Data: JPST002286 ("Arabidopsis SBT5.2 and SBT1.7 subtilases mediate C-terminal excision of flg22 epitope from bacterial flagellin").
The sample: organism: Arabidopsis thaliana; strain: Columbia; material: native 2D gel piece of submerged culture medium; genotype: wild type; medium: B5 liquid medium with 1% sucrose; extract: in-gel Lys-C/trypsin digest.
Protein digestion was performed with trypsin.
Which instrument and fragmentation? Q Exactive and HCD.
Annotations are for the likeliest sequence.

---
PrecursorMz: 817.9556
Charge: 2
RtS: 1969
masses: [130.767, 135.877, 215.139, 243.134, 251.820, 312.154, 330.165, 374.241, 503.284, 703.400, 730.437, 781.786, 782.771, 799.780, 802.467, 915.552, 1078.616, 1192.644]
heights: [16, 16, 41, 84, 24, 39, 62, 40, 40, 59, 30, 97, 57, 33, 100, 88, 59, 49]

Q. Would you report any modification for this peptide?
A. No, none to report.

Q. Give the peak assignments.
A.
y4: 374.241
y5: 503.284
y7: 703.400
y8: 802.467
y9: 915.552
y10: 1078.616
b2: 243.134
b3: 330.165
b3-H2O: 312.154
a2: 215.139

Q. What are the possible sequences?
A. LESLNYIVTVELGGK
Posterior probability: 99%

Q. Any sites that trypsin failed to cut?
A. Count: 0.

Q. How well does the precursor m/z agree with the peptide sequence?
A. Error +2.4 ppm vs. calculated m/z 817.9536.